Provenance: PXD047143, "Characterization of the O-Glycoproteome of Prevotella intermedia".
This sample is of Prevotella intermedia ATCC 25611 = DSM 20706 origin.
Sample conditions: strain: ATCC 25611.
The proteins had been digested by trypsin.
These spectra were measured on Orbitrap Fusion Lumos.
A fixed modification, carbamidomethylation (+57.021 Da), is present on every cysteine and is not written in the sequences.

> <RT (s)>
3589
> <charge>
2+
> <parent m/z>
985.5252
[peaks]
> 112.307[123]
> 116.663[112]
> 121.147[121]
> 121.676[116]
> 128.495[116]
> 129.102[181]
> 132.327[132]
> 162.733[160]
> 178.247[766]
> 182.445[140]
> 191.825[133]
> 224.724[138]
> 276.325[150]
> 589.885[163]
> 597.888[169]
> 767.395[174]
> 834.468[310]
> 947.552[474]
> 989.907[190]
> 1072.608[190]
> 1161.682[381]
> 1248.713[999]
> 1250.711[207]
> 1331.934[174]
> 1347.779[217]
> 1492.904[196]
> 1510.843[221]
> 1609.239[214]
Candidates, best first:
1) DKTDYVSTIISTIISTGR	0.90
Modifications: none | Theoretical neutral mass: 1969.0368 Da | Mass error: -0.5 ppm | Explained intensity: 39% | From protein: Fructose-1,6-bisphosphatase class 3 (fbp, A0A2D3L4N5) | Taxon: Prevotella intermedia | Precursor neutral mass: 1969.036 Da
Fragment ions: 834.47 -> y8; 947.55 -> y9; 1161.68 -> y11; 1248.71 -> y12; 1347.78 -> y13; 1510.84 -> y14